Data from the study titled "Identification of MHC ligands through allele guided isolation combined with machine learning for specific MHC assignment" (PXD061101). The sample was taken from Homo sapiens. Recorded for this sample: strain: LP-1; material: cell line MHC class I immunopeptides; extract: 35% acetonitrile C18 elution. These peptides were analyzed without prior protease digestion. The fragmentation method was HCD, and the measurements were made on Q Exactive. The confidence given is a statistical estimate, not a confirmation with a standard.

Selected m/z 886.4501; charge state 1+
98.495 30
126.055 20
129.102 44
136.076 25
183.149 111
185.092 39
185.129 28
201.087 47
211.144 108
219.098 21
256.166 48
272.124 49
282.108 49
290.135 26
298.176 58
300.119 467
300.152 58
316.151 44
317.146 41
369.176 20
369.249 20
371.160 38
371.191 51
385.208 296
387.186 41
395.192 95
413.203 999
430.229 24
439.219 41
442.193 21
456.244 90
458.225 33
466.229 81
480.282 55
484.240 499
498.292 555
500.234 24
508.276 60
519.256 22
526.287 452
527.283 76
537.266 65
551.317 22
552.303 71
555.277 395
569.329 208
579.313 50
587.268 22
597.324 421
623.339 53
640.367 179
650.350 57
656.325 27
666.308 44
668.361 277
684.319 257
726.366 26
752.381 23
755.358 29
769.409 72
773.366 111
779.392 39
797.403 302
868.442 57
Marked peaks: 219.098 y2 +EA; 290.135 y3 +A; 773.366 y8; 211.144 b2 +LP; 298.176 b3 +S; 413.203 b4 +D; 526.287 b5 +I; 597.324 b6 +A; 668.361 b7 +A; 797.403 b8 +E; 201.087 y2-H2O; 272.124 y3-H2O; 456.244 y5-H2O; 755.358 y8-H2O; 395.192 b4-H2O; 508.276 b5-H2O; 579.313 b6-H2O; 650.350 b7-H2O; 779.392 b8-H2O; 183.149 a2; 385.208 a4; 498.292 a5; 569.329 a6; 640.367 a7; 769.409 a8; 868.442 parent-H2O; 185.092 PS internal; 185.129 IA internal; 256.166 IAA internal; 282.108 PSD-H2O internal; 300.119 PSD internal; 316.151 SDI internal; 371.191 DIAA internal; 387.186 SDIA internal; 484.240 PSDIA internal; 555.277 PSDIAA internal
Leading candidate: LPSDIAAEA (confidence 99%)
Elemental formula: C38H63N9O15; Calculated mass: 885.4444 Da; Precursor mass error: -1.7 ppm; Bonds covered: 8 of 8; From protein: ATP-dependent RNA helicase DDX24 (DDX24, Q9GZR7); Organism: Homo sapiens; Precursor neutral mass: 885.443 Da; Order not fixed by the main ion series: none